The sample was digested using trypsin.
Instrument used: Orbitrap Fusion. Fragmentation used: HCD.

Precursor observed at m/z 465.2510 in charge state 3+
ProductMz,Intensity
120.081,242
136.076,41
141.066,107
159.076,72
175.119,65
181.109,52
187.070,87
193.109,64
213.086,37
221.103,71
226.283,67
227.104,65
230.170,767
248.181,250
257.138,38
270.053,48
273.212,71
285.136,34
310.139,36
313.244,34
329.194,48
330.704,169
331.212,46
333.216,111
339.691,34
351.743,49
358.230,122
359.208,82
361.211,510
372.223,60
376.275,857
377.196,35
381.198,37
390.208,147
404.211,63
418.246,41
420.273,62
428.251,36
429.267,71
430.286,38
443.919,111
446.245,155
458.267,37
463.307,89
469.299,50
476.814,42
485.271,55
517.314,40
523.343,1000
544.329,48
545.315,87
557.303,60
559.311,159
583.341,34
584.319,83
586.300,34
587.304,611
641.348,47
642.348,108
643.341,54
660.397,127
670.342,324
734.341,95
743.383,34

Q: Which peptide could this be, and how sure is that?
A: [TMT6plex]-MPEM[Oxidation]HFK[TMT6plex]
ID confidence: confident

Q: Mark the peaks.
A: 120.081 is immonium F | 227.104 is PE internal | 230.170 is whole tag | 257.138 is HF-28 internal | 285.136 is HF internal | 330.704 is y(3)^2+ | 333.216 is a(1) | 361.211 is b(1) | 376.275 is y(1) | 443.919 is precursor-64^3+ | 458.267 is b(2) | 523.343 is y(2) | 559.311 is a(3) | 587.304 is b(3) | 660.397 is y(3) | 670.342 is b(4)-64 | 734.341 is b(4)

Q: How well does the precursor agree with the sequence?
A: A theoretical m/z of 465.2506 puts the error at +0.9 ppm.